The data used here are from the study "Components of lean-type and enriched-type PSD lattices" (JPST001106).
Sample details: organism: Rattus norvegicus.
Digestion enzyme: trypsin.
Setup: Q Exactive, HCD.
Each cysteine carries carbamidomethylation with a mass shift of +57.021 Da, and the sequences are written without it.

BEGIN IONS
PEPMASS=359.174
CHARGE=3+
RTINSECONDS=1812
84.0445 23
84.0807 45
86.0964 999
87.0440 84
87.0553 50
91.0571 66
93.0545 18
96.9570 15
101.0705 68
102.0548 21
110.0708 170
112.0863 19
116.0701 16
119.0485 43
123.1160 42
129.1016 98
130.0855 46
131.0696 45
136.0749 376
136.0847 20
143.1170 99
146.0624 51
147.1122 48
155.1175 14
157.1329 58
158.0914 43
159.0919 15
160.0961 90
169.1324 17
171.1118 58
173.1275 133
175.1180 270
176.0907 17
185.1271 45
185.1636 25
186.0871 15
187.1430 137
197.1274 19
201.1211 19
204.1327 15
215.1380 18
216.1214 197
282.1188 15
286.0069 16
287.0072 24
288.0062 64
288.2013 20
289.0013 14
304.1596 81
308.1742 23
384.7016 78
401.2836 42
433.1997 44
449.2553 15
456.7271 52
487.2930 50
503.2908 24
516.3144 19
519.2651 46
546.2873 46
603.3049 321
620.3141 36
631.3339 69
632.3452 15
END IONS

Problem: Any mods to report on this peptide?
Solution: No.

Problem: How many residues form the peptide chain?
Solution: 9 residues in total.

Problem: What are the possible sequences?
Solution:
* YSGHDDLIR 99%

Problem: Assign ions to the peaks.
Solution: 86.0964 = imm. L/I | 110.0708 = imm. H | 112.0863 = imm. R-NH3 | 136.0749 = imm. Y | 158.0914 = y1-NH3+ | 175.1180 = y1+ | 282.1188 = internal-SGH | 288.2013 = y2+ | 384.7016 = y6++ | 401.2836 = y3+ | 456.7271 = y8++ | 516.3144 = y4+ | 631.3339 = y5+

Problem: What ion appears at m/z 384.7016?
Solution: At m/z 384.7016 the ion is y6++, which denotes the last 6 residues (HDDLIR), charge 2+.

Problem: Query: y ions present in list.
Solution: y1, y2, y3, y4, y5, y6 and y8.

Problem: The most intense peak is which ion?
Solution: The peak at m/z 86.0964 is assigned to imm. L/I, which represents the immonium ion of leucine or isoleucine.